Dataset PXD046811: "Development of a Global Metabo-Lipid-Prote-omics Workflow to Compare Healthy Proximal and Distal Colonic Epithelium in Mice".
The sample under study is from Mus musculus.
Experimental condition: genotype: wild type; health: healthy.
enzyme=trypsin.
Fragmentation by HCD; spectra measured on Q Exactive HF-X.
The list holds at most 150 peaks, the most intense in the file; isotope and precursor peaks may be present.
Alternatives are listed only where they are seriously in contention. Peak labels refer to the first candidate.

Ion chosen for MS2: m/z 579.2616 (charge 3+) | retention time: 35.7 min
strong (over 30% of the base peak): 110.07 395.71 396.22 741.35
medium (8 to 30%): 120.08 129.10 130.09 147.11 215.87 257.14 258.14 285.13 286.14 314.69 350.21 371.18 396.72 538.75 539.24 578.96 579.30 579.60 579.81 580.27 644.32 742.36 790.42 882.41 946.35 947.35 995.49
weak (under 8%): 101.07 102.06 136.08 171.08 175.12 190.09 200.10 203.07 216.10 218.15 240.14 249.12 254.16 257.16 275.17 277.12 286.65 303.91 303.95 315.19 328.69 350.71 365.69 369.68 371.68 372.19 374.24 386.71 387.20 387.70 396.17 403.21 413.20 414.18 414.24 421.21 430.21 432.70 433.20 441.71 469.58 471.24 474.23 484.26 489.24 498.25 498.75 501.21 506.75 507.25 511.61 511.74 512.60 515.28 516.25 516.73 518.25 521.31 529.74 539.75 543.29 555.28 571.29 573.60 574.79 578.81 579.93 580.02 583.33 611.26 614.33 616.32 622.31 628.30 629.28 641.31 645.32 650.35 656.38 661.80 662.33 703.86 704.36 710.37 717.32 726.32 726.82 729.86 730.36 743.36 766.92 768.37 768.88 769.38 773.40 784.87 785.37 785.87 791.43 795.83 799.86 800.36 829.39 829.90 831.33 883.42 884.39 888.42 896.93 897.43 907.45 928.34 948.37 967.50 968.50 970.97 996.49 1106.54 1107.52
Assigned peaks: y1 (147.11), y6 (790.42), y6²⁺ (395.71), y11²⁺ (661.80), y12²⁺ (726.32), y13²⁺ (799.86), b2 (285.13), b3 (414.18), b4 (501.21), b7 (831.33), b8 (946.35), y1-H2O (129.10), y1-NH3 (130.09), y2-H2O (258.14), y3-H2O (372.19), y6-H2O²⁺ (386.71), y6-NH3²⁺ (387.20), y7-NH3 (888.42), y12-H2O²⁺ (717.32), b3-H2O (396.17), b5-H2O (611.26), b8-H2O (928.34), a2 (257.14), internal SD (203.07), internal SQ (216.10), internal FE-CO (249.12), internal PR (254.16), internal FE (277.12), internal DPRF (516.25), internal PRFNE (644.32), immonium Q (101.07), immonium E (102.06), immonium H (110.07), immonium F (120.08), y6-NH3²⁺+i (387.70), y6²⁺+i (396.22), y6²⁺+2i (396.72), internal PRFNE+i (645.32), y12²⁺+i (726.82), y6+i (791.43), y13²⁺+i (800.36), b8+i (947.35)
Top candidate: HFESQSDDPRFNEK
How sure: 99%
Formula: C74H106N22O27; Mass error: +1.8 ppm; Explained intensity: 44%; Bond coverage: 7 of 13; From protein: Caspase-7 (Casp7, P97864); Residues: 272-285; Species: Mus musculus; Precursor neutral mass: 1734.763 Da; Order not fixed by the main ion series: Q5-D7, P9-E13